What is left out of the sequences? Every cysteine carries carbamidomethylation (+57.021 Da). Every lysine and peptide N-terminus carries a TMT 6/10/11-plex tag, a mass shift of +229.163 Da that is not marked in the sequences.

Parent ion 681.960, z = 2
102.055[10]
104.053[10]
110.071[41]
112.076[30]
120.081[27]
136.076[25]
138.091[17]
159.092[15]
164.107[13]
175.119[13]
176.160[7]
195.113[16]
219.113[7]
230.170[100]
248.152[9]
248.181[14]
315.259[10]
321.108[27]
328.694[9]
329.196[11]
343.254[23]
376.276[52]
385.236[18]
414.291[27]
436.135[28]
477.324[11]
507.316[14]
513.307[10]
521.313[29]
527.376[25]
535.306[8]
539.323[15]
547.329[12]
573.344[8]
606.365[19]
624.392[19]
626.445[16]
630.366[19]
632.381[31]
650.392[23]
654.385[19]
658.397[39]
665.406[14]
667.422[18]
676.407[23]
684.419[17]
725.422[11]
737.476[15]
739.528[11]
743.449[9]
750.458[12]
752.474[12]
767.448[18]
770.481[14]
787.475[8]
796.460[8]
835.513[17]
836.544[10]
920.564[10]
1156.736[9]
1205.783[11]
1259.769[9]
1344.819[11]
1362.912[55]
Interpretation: LAIVLFTK (99%)
Mods: only the fixed ones; Theoretical neutral mass: 1361.9052 Da; Explained intensity: 34%; Bonds covered: 7 of 7; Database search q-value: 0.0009
Assigned peaks: imm F 120.081, intact tag 230.170, a1+ 315.259, b1+ 343.254, y1+ 376.276, b2+ 414.291, y2+ 477.324, b3+ 527.376, y3+ 624.392, b4+ 626.445, y4+ 737.476, b5+ 739.528, y5+ 836.544, precursor+ 1362.912

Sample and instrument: The analysed material came from Homo sapiens. Digestion protease: trypsin. Note that the instrument was Q Exactive HF-X. Processing: isotope clusters collapsed and converted to charge 1; other peaks left as measured.